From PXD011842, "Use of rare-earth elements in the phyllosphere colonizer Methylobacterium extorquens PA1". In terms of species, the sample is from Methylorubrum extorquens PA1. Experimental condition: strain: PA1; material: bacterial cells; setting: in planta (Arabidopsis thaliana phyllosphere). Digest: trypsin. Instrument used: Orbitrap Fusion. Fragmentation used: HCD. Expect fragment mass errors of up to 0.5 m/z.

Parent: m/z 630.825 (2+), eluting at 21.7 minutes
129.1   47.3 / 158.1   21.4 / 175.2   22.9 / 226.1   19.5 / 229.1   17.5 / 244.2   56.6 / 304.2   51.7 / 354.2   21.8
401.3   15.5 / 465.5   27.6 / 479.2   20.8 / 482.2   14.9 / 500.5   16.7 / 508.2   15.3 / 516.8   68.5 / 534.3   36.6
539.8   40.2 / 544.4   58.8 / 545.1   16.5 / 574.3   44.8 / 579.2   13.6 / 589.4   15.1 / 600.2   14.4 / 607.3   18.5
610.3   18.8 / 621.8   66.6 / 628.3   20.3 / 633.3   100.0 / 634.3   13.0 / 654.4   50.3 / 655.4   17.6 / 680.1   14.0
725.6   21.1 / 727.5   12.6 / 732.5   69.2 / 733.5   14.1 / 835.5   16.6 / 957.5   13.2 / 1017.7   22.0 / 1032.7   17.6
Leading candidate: LDGDKVVTEER
Confidence: 99%
Other contenders: none in contention
Elemental formula: C52H89N15O21 | Explained intensity: 53% | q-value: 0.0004 | Measured neutral mass: 1259.635 Da | Order not shown by the fragments: G3-D4, T8-E9
Peak identities:
158.1 y1-NH3
175.2 y1
229.1 b2
304.2 y2
401.3 b4
516.8 y9^2
534.3 y4
574.3 y10^2
610.3 b6-H2O
621.8 prec-H2O^2
628.3 b6
633.3 y5
634.3 y5 iso1
727.5 b7
732.5 y6
733.5 y6 iso1
957.5 b9
1032.7 y9